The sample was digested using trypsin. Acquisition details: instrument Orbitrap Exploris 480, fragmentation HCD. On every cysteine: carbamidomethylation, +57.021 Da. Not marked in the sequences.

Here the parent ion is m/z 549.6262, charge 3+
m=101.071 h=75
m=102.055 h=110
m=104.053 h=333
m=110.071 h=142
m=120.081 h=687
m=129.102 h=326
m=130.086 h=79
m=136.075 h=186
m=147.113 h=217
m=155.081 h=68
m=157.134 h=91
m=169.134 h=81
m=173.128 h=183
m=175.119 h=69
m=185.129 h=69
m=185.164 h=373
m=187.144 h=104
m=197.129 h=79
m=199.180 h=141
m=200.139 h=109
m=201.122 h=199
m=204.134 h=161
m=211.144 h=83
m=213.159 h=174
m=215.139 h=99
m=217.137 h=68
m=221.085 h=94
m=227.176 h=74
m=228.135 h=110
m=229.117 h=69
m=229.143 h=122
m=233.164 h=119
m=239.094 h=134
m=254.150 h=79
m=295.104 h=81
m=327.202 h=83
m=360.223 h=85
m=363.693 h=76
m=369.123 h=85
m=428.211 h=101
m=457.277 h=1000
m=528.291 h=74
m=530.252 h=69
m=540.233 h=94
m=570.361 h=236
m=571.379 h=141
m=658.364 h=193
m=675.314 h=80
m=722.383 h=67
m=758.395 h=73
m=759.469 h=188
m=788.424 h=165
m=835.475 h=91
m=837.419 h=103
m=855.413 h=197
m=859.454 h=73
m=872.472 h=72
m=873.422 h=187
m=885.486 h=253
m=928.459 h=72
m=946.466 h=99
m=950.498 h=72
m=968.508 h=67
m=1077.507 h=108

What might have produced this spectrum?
{"M[+15.9949]GNLKDLASMIPGVGK": "almost certain, 99%"}

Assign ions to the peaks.
Imm-M 104.05
y1-H2O 129.10
y1-NH3 130.09
y1 147.11
y2 204.13
y5^2 229.14
PGV internal 254.15
y4 360.22
y5 457.28
prec-CH4SO^3 528.29
b10-H2O^2 530.25
y6 570.36
b6 675.31
y8 788.42
b9-H2O 928.46
b9 946.47
b10 1077.51

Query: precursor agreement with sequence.
The calculated value is m/z 549.6250, and the resulting error is +2.2 ppm.

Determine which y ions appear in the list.
y1, y2, y4, y5, y6 and y8.

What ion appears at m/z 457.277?
The ion y5 gives the peak at m/z 457.277; it corresponds to the last 5 residues (PGVGK), charge 1+.

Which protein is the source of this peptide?
Signal recognition particle protein (ffh, A0A139KM24, Bacteroides intestinalis), residues 342 to 357 (shared; other genes: 1).